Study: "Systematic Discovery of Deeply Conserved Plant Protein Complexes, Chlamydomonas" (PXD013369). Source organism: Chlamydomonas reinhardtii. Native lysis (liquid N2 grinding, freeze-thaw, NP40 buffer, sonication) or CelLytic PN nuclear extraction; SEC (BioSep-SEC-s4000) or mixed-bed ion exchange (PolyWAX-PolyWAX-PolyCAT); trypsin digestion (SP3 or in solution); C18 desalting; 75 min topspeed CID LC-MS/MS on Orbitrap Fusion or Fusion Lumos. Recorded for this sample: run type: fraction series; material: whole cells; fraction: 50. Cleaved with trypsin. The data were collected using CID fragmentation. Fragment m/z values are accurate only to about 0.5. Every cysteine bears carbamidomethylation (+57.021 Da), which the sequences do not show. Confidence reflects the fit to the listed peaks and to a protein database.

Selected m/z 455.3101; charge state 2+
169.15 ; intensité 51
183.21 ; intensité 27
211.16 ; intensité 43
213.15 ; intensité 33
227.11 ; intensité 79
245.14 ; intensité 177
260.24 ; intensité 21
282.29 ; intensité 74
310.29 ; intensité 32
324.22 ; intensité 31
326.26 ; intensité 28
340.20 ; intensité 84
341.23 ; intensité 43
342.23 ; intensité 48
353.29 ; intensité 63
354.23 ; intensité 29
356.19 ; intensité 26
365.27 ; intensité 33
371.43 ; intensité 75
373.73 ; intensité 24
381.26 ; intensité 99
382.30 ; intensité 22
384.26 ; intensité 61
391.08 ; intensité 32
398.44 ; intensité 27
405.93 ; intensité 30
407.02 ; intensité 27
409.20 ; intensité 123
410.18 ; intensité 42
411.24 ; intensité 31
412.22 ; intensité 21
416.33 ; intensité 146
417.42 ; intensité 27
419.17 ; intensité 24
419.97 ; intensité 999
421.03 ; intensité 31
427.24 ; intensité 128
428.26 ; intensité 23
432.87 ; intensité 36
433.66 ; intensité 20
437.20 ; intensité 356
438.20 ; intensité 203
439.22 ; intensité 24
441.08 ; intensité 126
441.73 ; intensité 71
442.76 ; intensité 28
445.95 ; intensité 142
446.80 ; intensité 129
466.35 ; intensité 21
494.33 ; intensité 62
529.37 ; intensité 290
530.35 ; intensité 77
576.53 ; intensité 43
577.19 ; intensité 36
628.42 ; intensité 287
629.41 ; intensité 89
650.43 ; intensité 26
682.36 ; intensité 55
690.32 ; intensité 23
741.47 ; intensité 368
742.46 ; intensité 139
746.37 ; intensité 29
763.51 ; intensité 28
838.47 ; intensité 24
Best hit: APLVLGVLK, probability 99%
Mods: none
Formula: C44H80N10O10
Calculated mass: 908.6059 Da
Mass error: -0.3 ppm
Share of listed intensity explained: 52%
Bond coverage: 7 of 8
Organism: Chlamydomonas reinhardtii
Precursor neutral mass: 908.606 Da
Order not shown by the fragments: G6-V7
Interpreted peaks: 169.15 = b2, 260.24 = y2, 282.29 = b3, 342.23 = y3-NH3, 353.29 = a4, 381.26 = b4, 382.30 = b4 isotope, 416.33 = y4, 417.42 = y4 isotope, 419.97 = y8++, 466.35 = a5, 494.33 = b5, 529.37 = y5, 530.35 = y5 isotope, 628.42 = y6, 629.41 = y6 isotope, 650.43 = b7, 741.47 = y7, 742.46 = y7 isotope, 763.51 = b8